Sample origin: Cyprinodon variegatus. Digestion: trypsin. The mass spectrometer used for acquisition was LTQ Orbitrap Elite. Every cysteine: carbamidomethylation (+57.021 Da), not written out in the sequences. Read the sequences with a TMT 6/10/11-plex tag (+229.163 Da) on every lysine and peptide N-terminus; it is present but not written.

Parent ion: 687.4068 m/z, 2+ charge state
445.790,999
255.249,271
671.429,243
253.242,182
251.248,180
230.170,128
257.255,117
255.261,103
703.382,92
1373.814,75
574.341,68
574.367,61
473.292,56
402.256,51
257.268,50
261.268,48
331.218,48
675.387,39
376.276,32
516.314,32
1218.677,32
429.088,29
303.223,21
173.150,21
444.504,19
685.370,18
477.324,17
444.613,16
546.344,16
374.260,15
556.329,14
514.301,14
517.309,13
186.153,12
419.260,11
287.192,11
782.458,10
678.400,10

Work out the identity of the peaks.
cleaved tag (230.170) | a1 (303.223) | b1 (331.218) | a2 (374.260) | y1 (376.276) | b2 (402.256) | b3 (473.292) | y2 (477.324) | a4 (546.344) | b4-H2O (556.329) | b4 (574.341) | y4 (671.429) | a5 (675.387) | prec-H2O++ (678.400) | b5-H2O (685.370) | b5 (703.382) | y5-H2O (782.458)

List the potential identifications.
{"TAATEPPTK": "almost certain"}

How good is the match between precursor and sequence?
The m/z calculates to 687.4057, so the error is +1.7 ppm.

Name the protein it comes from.
UDP-glucose 6-dehydrogenase (A0A3Q2DVF3), residues 484 to 492 (not unique: other genes encoding it, 1).

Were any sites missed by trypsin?
The peptide contains none.

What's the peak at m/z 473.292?
Ion: b3. m/z: 473.292. Corresponds to the first 3 residues (TAA), charge 1+.